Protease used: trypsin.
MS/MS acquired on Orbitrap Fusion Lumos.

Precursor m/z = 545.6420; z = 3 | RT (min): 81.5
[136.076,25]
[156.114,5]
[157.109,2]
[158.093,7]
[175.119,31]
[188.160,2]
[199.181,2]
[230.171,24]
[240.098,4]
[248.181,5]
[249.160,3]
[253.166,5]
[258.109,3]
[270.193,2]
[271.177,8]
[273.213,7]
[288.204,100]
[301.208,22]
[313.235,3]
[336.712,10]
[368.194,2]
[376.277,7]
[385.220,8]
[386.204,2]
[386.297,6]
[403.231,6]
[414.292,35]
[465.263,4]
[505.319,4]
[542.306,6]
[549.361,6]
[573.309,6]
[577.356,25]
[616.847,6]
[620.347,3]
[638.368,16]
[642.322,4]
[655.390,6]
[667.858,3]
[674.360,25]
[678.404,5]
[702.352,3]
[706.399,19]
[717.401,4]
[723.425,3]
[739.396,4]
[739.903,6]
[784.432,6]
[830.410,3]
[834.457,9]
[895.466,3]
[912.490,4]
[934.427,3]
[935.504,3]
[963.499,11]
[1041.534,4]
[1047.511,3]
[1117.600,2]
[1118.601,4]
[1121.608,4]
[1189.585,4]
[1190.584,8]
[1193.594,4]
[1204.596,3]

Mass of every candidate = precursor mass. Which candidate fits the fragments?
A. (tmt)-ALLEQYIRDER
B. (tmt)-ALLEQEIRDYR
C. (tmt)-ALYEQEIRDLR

Answer: C
Count of matched b and y ions: 4 for A, 4 for B and 14 for C.

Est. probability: 0.99
Ions assigned: y2 (288.204), b2 (414.292), y1 (175.119), b3 (577.356), b9^2+ (674.360), imm Y (136.076), whole tag (230.171), b1 (301.208), b4 (706.399), b6 (963.499), y5^2+ (336.712), b5 (834.457), y3-H2O (385.220), y2-NH3 (271.177), y1-NH3 (158.093), a1 (273.213), y3 (403.231), b8^2+ (616.847), a2 (386.297), y4-NH3 (542.306), y5-NH3 (655.390), a3 (549.361), y6-NH3 (784.432), a4 (678.404), int. EQ-H2O (240.098), y8-NH3 (1041.534), y7-NH3 (912.490), y7^2+ (465.263), y9-NH3 (1204.596), int. EQ (258.109), a6 (935.504), y10^2+ (667.858), y3-NH3 (386.204), y1-H2O (157.109), y2-H2O (270.193)